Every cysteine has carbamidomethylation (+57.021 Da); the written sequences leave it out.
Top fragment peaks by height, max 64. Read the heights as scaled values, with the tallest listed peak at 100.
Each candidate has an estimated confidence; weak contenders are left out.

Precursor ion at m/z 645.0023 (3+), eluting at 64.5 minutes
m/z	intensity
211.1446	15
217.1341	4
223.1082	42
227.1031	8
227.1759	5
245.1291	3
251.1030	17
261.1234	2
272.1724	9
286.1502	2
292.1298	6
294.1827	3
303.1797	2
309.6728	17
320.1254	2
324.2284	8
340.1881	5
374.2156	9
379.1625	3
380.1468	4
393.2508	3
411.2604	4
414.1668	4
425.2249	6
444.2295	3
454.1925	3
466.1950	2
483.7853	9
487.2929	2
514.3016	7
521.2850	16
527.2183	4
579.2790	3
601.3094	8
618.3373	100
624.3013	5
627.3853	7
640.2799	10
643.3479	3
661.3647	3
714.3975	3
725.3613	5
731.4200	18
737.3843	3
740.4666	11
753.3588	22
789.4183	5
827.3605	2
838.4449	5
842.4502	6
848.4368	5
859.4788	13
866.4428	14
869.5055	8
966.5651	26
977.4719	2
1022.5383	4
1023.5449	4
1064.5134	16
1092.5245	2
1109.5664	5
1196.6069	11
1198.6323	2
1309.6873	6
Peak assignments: 303.18 y(2)+; 374.22 y(3)+; 521.29 y(4)+; 618.34 y(5)+; 309.67 y(5)++; 731.42 y(6)+; 859.48 y(7)+; 1022.54 y(8)+; 1109.57 y(9)+; 1196.61 y(10)+; 1309.69 y(11)+; 251.10 b(2)+; 414.17 b(3)+; 624.30 b(5)+; 737.38 b(6)+; 286.15 y(2)-NH3+; 601.31 y(5)-NH3+; 714.40 y(6)-NH3+; 842.45 y(7)-NH3+; 223.11 a(2)+; 211.14 internal PL; 217.13 internal PF-CO; 227.18 internal LL; 245.13 internal PF; 261.12 internal YP; 292.13 internal YQ; 324.23 internal PLL; 379.16 internal SYQ; 411.26 internal PLLS; 466.20 internal SSYQ; 487.29 internal YPLL; 1023.54 y(8)+ iso1
Top hit: SYYPLLSSYQLPFAQR
Reliability: 99%
PTMs: none
Monoisotopic mass: 1931.9781 Da
Error: +3.6 ppm
Explained intensity: 62%
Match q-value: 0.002
Peptide ends: one end was not made by the enzyme

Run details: Derived from Galleria mellonella. The study asks whether wax worm (Galleria mellonella larva) saliva and its enzymes oxidize and depolymerize polyethylene. Saliva proteins were profiled by shotgun proteomics, and fractions from size exclusion and ion exchange chromatography were analysed to narrow down candidate oxidases. The sample: material: saliva; time: larva; medium: beeswax. The digestion used trypsin. MS/MS acquired on Q Exactive HF.